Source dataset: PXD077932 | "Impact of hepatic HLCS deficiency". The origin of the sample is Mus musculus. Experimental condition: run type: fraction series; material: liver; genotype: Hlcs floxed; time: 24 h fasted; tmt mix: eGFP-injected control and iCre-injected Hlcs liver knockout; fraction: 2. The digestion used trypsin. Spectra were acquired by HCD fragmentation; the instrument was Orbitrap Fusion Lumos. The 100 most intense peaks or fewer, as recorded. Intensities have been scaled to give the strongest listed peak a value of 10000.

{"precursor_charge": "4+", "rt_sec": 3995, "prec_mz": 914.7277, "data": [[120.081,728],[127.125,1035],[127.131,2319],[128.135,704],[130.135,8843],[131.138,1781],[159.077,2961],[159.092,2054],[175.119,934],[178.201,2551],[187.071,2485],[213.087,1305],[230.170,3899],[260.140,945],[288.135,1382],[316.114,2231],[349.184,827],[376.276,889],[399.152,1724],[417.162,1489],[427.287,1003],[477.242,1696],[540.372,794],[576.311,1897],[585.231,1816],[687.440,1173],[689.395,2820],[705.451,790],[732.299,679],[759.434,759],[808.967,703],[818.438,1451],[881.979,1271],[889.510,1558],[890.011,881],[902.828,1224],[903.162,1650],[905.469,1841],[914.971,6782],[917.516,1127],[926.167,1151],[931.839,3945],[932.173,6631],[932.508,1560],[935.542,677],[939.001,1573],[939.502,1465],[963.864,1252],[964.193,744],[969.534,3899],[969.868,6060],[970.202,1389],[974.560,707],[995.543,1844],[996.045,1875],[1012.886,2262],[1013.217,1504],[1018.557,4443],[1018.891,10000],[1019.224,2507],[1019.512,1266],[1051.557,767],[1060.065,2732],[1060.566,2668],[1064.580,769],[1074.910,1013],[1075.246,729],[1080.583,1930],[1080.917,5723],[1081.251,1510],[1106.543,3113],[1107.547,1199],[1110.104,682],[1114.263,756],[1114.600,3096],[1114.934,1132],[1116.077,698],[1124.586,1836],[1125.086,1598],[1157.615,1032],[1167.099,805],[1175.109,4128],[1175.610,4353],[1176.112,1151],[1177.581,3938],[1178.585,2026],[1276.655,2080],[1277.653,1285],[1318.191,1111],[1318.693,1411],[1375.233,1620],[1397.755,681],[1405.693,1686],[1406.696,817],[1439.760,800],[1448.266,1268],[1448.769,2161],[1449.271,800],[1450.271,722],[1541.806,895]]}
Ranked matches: {"DAETWFLSK[TMT6plex]TEELNK[TMT6plex]EVASNSELVQSSR": 0.99}
Modifications: a TMT 6/10/11-plex tag on K9 and a TMT 6/10/11-plex tag on K15 | Elemental formula: C153[13C]8H257N39[15N]2O55 | Precursor mass error: +0.9 ppm | Matched intensity: 75% | From protein: Keratin, type I cytoskeletal 16 (KRT16, P08779) | Position in protein: 303-330 | Taxon: Homo sapiens | Residues the ladder does not order: D1-A2
Identified fragments: 120.08: imm F; 127.13: reporter; 127.13: reporter; 128.14: reporter; 130.14: reporter; 131.14: reporter; 159.08: a2; 159.09: imm W; 175.12: y1; 187.07: b2; 230.17: whole tag; 260.14: int(TW-CO); 288.14: int(TW); 316.11: b3; 349.18: y3; 399.15: b4-H2O; 417.16: b4; 477.24: y4; 576.31: y5; 585.23: b5-H2O; 689.40: y6; 705.45: int(FLSK[TMT6plex]); 732.30: b6-H2O; 818.44: y7; 881.98: y14 2+; 902.83: y20 3+; 903.16: y20 3+ iso1; 905.47: y8; 931.84: y21 3+; 932.17: y21 3+ iso1; 932.51: y21 3+ iso2; 939.00: y15 2+; 939.50: y15 2+ iso1; 969.53: y22 3+; 969.87: y22 3+ iso1; 970.20: y22 3+ iso2; 995.54: y16 2+; 996.05: y16 2+ iso1; 1018.56: y23 3+; 1018.89: y23 3+ iso1; 1019.22: y23 3+ iso2; 1019.51: y9; 1051.56: y17-NH3 2+; 1060.07: y17 2+; 1060.57: y17 2+ iso1; 1080.58: y24 3+; 1080.92: y24 3+ iso1; 1081.25: y24 3+ iso2; 1106.54: y10; 1107.55: y10 iso1; 1114.26: y25 3+; 1116.08: y18-NH3 2+; 1124.59: y18 2+; 1125.09: y18 2+ iso1; 1175.11: y19 2+; 1175.61: y19 2+ iso1; 1176.11: y19 2+ iso2; 1177.58: y11; 1178.59: y11 iso1; 1276.66: y12; 1277.65: y12 iso1; 1405.69: y13; 1406.70: y13 iso1